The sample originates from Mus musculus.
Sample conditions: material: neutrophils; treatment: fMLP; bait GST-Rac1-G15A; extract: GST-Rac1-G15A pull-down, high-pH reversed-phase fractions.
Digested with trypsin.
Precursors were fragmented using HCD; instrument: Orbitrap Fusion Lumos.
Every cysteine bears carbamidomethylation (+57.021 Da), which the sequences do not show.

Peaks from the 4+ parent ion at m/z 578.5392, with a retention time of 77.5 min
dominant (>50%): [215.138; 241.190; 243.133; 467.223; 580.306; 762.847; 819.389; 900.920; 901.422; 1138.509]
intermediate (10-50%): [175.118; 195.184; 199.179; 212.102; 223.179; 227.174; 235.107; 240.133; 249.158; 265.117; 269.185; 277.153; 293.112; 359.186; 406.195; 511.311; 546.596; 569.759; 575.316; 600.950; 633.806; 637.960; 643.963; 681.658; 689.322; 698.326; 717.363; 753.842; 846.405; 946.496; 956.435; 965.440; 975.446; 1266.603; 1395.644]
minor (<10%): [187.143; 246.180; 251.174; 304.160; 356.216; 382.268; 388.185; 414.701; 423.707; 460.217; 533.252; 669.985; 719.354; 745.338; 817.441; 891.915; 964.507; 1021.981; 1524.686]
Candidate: [+42.0106]-LLLEYLEEKYEEHLYER (confidence 60%); alternatively anything else (confidence 40%)
Precursor neutral mass: 2310.128 Da
Ion assignments: [(175.118, "y1"), (199.179, "internal LL-CO"), (215.138, "internal LE-CO"), (227.174, "internal LL"), (241.190, "a2"), (243.133, "internal LE"), (249.158, "internal YL-CO"), (251.174, "b2-H2O"), (265.117, "internal EY-CO"), (269.185, "b2"), (277.153, "internal YL"), (293.112, "internal EY"), (304.160, "y2"), (356.216, "internal LLE"), (359.186, "y5(2+)"), (382.268, "b3"), (388.185, "internal LEY-H2O"), (406.195, "internal LEY"), (414.701, "y6-H2O(2+)"), (423.707, "y6(2+)"), (467.223, "y3"), (511.311, "b4"), (546.596, "y12(3+)"), (569.759, "y8(2+)"), (580.306, "y4"), (600.950, "y13(3+)"), (633.806, "y9(2+)"), (643.963, "y14(3+)"), (681.658, "y15(3+)"), (689.322, "y10-H2O(2+)"), (698.326, "y10(2+)"), (717.363, "y5"), (719.354, "y16(3+)"), (753.842, "y11-H2O(2+)"), (762.847, "y11(2+)"), (819.389, "y12(2+)"), (846.405, "y6"), (891.915, "y13-H2O(2+)"), (900.920, "y13(2+)"), (901.422, "y13(2+) M+1"), (956.435, "y14-H2O(2+)"), (965.440, "y14(2+)"), (975.446, "y7"), (1021.981, "y15(2+)"), (1138.509, "y8"), (1266.603, "y9"), (1395.644, "y10"), (1524.686, "y11")]